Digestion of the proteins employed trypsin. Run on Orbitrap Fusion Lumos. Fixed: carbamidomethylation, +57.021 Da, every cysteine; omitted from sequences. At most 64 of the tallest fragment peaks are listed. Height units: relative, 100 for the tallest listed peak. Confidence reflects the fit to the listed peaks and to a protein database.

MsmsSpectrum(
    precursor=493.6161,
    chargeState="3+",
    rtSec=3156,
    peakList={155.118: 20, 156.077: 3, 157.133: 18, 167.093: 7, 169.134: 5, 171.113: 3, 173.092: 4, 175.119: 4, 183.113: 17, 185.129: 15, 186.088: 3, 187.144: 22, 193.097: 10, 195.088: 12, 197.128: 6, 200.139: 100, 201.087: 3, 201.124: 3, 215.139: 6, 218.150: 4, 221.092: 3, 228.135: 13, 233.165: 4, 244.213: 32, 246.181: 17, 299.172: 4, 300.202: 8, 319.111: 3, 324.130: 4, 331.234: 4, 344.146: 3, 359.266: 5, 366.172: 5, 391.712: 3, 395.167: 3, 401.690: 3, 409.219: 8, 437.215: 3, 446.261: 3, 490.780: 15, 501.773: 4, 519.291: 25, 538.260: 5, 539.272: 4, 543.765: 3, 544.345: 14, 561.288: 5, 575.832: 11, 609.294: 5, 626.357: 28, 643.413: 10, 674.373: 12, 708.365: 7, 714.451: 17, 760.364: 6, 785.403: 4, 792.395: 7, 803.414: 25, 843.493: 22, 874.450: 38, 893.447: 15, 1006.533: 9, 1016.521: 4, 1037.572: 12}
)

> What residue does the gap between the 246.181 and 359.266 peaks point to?
The gap amounts to 113.085; the matching residue is leucine or isoleucine (L/I) at residue mass 113.084.

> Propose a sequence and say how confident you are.
NITLGHEAVGQIVK
Conf.: firm

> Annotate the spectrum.
167.093 = internal-GH-CO; 171.113 = internal-LG; 173.092 = internal-EA-CO; 186.088 = internal-GQ; 187.144 = internal-IT-CO; 195.088 = internal-GH; 197.128 = internal-IT-H2O; 200.139 = a2; 201.087 = internal-EA; 215.139 = internal-IT; 228.135 = b2; 246.181 = y2; 299.172 = internal-GQI; 324.130 = internal-GHE; 359.266 = y3; 395.167 = internal-GHEA; 409.219 = internal-TLGH; 437.215 = internal-LGHE; 490.780 = y9++; 519.291 = y10++; 544.345 = y5; 575.832 = y11++; 626.357 = y12++; 643.413 = y6; 714.451 = y7; 843.493 = y8; 1037.572 = y10
Probably co-isolated: IAELDDLAK (2+, m/z 494.27): 185.129 = b2; 218.150 = y2; 331.234 = y3; 446.261 = y4; 561.288 = y5; 674.373 = y6; 803.414 = y7; 874.450 = y8